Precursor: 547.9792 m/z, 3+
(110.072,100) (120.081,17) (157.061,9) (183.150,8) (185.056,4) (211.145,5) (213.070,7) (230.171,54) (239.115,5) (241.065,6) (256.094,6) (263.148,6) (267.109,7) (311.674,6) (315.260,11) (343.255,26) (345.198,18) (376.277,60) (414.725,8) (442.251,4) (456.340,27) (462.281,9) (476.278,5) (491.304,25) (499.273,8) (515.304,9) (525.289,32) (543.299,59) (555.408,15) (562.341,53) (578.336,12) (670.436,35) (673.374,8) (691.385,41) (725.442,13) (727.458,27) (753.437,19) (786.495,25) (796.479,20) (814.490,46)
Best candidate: (+229.16)-LLAAETHN(+0.98)GQ(+0.98)K(+229.16)
Probability: 0.99
Formula: C66[13C]8H122N16[15N]2O23
Theoretical neutral mass: 1640.9139 Da
Precursor mass error: +1.1 ppm
Cleavages seen: 5 of 10
Peak assignments: y1 at 376.28, y3 at 562.34, b1 at 343.26, b2 at 456.34, b5 at 727.46, a1 at 315.26, Imm-H at 110.07, intact tag at 230.17

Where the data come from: The analysed material came from Mus musculus. Sample details: strain: C57BL/6J; material: pancreatic islets.